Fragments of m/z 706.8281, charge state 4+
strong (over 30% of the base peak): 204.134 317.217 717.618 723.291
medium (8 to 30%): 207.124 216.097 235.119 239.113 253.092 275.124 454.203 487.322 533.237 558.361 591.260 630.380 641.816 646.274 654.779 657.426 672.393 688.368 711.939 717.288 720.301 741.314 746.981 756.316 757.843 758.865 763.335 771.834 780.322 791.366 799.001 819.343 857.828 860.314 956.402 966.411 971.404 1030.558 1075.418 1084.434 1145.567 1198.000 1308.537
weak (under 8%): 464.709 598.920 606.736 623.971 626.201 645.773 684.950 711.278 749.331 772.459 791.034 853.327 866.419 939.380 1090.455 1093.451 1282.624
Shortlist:
#1 NTTHHNNHHSQPHHDEEDVAGLIGK (0.99)
Modifications: none; Theoretical neutral mass: 2823.2822 Da; Explained intensity: 70%; Cleavages seen: 17 of 24; From protein: ARS-binding factor 1 (ABF1, P14164); Location: 688-712; Residues whose order the peaks leave open: N1-T2, T3-H4, S10-Q11, P12-H13, G24-K25
What each peak is:
204.134	y2
317.217	y3
487.322	y5
558.361	y6
657.426	y7
772.459	y8
1145.567	y11
1282.624	y12
641.816	y12^2+
758.865	y14^2+
866.419	y16^2+
791.034	y21^3+
216.097	b2
454.203	b4
591.260	b5
819.343	b7
956.402	b8
1093.451	b9
1308.537	b11
654.779	b11^2+
771.834	b13^2+
598.920	b15^3+
684.950	b17^3+
1084.434	b18^2+
723.291	b18^3+
756.316	b19^3+
1198.000	b21^2+
799.001	b21^3+
939.380	b8-NH3
645.773	b11-H2O^2+
646.274	b11-NH3^2+
1075.418	b18-H2O^2+
207.124	PH-CO internal
235.119	PH internal
239.113	TH internal
253.092	HD internal
275.124	HH internal
791.366	y21^3+ iso1

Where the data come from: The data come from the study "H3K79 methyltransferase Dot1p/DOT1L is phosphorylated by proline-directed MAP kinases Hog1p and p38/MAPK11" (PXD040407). Biological source: Saccharomyces cerevisiae. Sample conditions: material: purified Dot1p protein (gel band). The protein sample was treated with trypsin for digestion. MS/MS acquired on Q Exactive HF.